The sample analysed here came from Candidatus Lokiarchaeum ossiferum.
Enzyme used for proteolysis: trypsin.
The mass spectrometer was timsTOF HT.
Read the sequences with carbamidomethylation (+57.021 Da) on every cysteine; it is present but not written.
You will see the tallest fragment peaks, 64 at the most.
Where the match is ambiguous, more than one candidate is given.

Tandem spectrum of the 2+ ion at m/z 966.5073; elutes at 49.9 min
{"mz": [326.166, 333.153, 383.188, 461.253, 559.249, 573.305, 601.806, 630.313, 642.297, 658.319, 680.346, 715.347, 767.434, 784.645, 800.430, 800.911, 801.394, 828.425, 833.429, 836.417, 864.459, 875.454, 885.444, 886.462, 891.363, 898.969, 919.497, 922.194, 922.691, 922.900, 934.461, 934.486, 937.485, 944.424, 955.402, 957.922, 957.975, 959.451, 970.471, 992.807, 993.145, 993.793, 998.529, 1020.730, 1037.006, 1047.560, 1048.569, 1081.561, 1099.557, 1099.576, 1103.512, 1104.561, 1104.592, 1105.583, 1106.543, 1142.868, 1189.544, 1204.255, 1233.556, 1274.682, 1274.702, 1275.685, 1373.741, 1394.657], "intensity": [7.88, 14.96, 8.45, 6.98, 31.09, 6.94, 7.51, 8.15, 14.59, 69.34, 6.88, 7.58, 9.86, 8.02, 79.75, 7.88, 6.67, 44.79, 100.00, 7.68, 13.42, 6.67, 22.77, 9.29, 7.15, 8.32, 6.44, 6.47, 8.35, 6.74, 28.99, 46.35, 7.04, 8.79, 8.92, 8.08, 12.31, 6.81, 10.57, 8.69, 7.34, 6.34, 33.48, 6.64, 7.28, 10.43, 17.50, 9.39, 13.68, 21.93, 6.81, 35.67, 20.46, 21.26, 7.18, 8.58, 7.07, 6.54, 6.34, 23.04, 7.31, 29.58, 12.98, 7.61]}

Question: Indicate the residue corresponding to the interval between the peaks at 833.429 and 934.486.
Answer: A gap of 101.057 fits threonine (T), residue mass 101.048.

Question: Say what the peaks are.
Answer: 461.253 y4, 833.429 y8, 934.486 y9, 1047.560 y10, 1104.592 y11, 1274.682 y13, 1373.741 y14, 800.430 y16^2, 864.459 y17^2, 333.153 b3, 559.249 b5, 658.319 b6, 715.347 b7, 828.425 b8, 885.444 b9, 998.529 b10, 1099.576 b11, 1081.561 b11-H2O, 957.975 precursor-NH3^2, 1275.685 y13 13C

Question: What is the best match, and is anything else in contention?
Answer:
- FGQPEVGLGITPGFAGTQR	secure, 99%

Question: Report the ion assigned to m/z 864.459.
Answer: The identity of the m/z 864.459 peak is y17^2: the last 17 residues (QPEVGLGITPGFAGTQR), charge 2+.

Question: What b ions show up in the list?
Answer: b3, b5, b6, b7, b8, b9, b10 and b11.

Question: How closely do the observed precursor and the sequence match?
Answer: Theory gives m/z 966.5023; the error is then +5.1 ppm.

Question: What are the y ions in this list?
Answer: y4, y8, y9, y10, y11, y13, y14, y16 and y17.